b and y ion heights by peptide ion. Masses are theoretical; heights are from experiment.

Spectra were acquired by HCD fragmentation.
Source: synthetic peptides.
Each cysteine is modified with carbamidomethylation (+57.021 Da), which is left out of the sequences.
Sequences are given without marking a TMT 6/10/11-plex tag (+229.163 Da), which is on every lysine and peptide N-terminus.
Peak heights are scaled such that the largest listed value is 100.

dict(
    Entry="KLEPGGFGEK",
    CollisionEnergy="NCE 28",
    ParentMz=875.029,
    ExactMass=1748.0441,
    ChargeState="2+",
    Mz=[376.276,505.318,562.340,587.428,594.363,622.874,687.395,700.512,709.408,766.430,823.451,829.555,920.504,926.608,983.629,1040.651,1049.547,1162.631,1187.719,1244.740,1373.783],
    h=[35,5,16,55,2,2,3,26,6,8,7,81,100,2,5,6,16,21,7,4,14],
    annotation=["y1","y2","y3","b1","b7++","b8++","b9++","b2","y4","y5","y6","b3","y7","b4","b5","b6","y8","y9","b7","b8","b9"]
)

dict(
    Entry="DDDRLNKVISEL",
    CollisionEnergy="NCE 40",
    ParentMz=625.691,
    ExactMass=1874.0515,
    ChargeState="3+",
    Mz=[132.102,261.145,345.197,348.177,366.180,422.722,460.224,479.743,575.251,650.911,658.372,707.906,708.425,731.352,764.448,765.938,844.436,917.587,958.479,1031.630,1144.714],
    h=[9,2,28,5,16,1,100,6,43,25,4,8,45,1,2,10,2,2,5,4,4],
    annotation=["y1","y2","b1","y3","b4++","b5++","b2","b6++","b3","y9++","b7++","b8++","y10++","b4","b9++","y11++","b5","y6","b6","y7","y8"]
)

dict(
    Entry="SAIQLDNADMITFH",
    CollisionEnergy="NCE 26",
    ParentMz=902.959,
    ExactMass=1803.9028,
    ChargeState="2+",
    Mz=[156.077,303.145,317.202,388.239,404.193,501.323,517.277,629.382,648.317,742.466,763.344,834.381,857.493,948.424,971.536,1042.573,1063.451,1157.600,1176.535,1288.641,1304.594,1401.724,1417.678,1488.715,1502.772,1649.841],
    h=[100,48,5,8,50,21,9,17,18,15,4,1,26,9,6,9,3,36,2,23,2,24,1,2,14,11],
    annotation=["y1","y2","b1","b2","y3","b3","y4","b4","y5","b5","y6","y7","b6","y8","b7","b8","y9","b9","y10","b10","y11","b11","y12","y13","b12","b13"]
)

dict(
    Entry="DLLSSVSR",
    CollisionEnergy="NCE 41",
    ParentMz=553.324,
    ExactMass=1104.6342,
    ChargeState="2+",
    Mz=[175.119,262.151,345.197,361.219,448.251,458.281,535.283,571.365,648.367,658.397,745.429,761.452,844.498],
    h=[90,16,82,5,13,72,25,55,22,51,68,100,10],
    annotation=["y1","y2","b1","y3","y4","b2","y5","b3","y6","b4","b5","y7","b6"]
)

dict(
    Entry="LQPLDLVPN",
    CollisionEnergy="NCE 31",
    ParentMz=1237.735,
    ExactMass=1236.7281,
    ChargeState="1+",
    Mz=[230.114,343.254,471.313,568.366,681.450,767.430,796.477,909.561,1008.629,1105.682],
    h=[3,16,51,3,10,1,100,91,94,2],
    annotation=["y2","b1","b2","b3","b4","y7","b5","b6","b7","b8"]
)

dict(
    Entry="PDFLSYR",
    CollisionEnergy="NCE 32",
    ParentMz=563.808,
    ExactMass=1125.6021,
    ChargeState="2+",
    Mz=[175.119,338.182,425.214,442.250,538.298,589.318,685.367,702.402,789.434,800.394,952.498],
    h=[69,5,6,100,4,33,88,29,45,6,19],
    annotation=["y1","y2","y3","b2","y4","b3","y5","b4","b5","y6","b6"]
)